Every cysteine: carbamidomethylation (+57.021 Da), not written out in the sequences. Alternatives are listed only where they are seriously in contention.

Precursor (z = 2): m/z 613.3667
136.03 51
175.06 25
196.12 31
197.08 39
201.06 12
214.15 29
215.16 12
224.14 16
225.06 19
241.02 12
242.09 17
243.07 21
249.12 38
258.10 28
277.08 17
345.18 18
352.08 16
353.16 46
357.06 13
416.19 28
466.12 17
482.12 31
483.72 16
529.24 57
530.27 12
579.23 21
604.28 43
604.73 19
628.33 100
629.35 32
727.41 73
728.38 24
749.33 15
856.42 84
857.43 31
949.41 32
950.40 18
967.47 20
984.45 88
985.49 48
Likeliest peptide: QLQEVVLAAVR
Confidence: confident
PTMs: none
Chemical formula: C54H96N16O16
Monoisotopic mass: 1224.7190 Da
Precursor mass error: -0.1 ppm
Intensity explained: 69%
Protein's organism: Trichodesmium erythraeum
Precursor neutral mass: 1224.719 Da
Matched peaks: y6 at 628.33, y9 at 984.45, y8 at 856.42, y7 at 727.41, y5 at 529.24, y9 M+1 at 985.49, b3-NH3 at 353.16, parent-H2O^2+ at 604.28, y6 M+1 at 629.35, b4-NH3 at 482.12, y8 M+1 at 857.43, a2 at 214.15, y4 at 416.19, y1 at 175.06, y7 M+1 at 728.38, y9-NH3 at 967.47, b2-NH3 at 225.06, y3 at 345.18, b2 at 242.09, y9-H2O^2+ at 483.72, b2-H2O at 224.14, b3-H2O at 352.08, y5 M+1 at 530.27

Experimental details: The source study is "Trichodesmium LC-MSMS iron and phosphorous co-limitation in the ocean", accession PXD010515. Source organism: Trichodesmium erythraeum IMS101. Sample conditions: strain: IMS101. Peptides were generated by digestion with trypsin. MS instrument: Orbitrap Fusion. Expect fragment mass errors of up to 0.5 m/z.